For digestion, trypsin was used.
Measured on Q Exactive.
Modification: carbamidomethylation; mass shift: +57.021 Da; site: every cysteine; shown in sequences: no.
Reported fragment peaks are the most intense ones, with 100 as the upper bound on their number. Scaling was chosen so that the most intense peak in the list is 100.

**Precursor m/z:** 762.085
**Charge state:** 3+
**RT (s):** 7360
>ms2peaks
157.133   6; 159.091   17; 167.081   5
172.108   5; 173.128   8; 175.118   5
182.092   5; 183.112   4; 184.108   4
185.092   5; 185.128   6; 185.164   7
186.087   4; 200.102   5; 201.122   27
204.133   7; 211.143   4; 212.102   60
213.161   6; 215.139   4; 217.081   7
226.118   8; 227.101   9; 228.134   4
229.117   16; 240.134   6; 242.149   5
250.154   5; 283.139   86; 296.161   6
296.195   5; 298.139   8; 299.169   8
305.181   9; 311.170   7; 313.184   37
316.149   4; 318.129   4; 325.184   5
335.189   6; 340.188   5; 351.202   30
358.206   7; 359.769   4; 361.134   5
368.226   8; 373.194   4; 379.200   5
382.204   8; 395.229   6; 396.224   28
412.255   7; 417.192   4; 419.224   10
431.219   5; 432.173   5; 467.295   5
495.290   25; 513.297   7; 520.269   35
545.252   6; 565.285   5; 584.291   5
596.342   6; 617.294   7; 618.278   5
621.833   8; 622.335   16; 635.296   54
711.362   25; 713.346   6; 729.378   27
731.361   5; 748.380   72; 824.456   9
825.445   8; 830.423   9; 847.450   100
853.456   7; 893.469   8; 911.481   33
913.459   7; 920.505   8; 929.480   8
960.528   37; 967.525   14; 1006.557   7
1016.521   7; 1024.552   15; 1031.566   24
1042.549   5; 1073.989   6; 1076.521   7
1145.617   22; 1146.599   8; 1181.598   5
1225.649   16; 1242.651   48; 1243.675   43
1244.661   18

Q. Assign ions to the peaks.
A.
204.133: y2 +GK
305.181: y3 +T
419.224: y4 +N
520.269: y5 +T
635.296: y6 +D
748.380: y7 +L
847.450: y8 +V
960.528: y9 +I
1031.566: y10 +A
1145.617: y11 +N
1242.651: y12 +P
621.833: y12^2+
200.102: b2 +QA
313.184: b3 +I
412.255: b4 +V
513.297: b5 +T
729.378: b7 +TD
929.480: b9 +LS
617.294: y6-H2O
618.278: y6-NH3
731.361: y7-NH3
830.423: y8-NH3
1225.649: y12-NH3
182.092: b2-H2O
296.161: b3-NH3
395.229: b4-NH3
495.290: b5-H2O
596.342: b6-H2O
711.362: b7-H2O
824.456: b8-H2O
825.445: b8-NH3
911.481: b9-H2O
1024.552: b10-H2O
172.108: a2
157.133: internal AI-CO
173.128: internal VT-CO
183.112: internal VT-H2O
184.108: internal PN-CO
185.128: internal AI
185.164: internal IV-CO
186.087: internal NA
201.122: internal VT
211.143: internal LP
212.102: internal PN
213.161: internal IV
217.081: internal TD
229.117: internal DL
283.139: internal PNA
298.139: internal DLS-H2O
299.169: internal NAI
316.149: internal DLS
318.129: internal TTD
325.184: internal LPN
396.224: internal LPNA
417.192: internal VTTD
432.173: internal DTNT

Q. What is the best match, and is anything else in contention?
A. QAIVTTDLSLPNAIVLDTNTGK - very high, 99%

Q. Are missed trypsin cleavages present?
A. No missed cleavages.

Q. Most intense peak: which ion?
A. Ion: y8. m/z: 847.450. Corresponds to the last 8 residues (VLDTNTGK), charge 1+.

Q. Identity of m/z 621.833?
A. m/z 621.833 = y12^2+; the last 12 residues (PNAIVLDTNTGK), charge 2+.

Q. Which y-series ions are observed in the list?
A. y2, y3, y4, y5, y6, y7, y8, y9, y10, y11 and y12.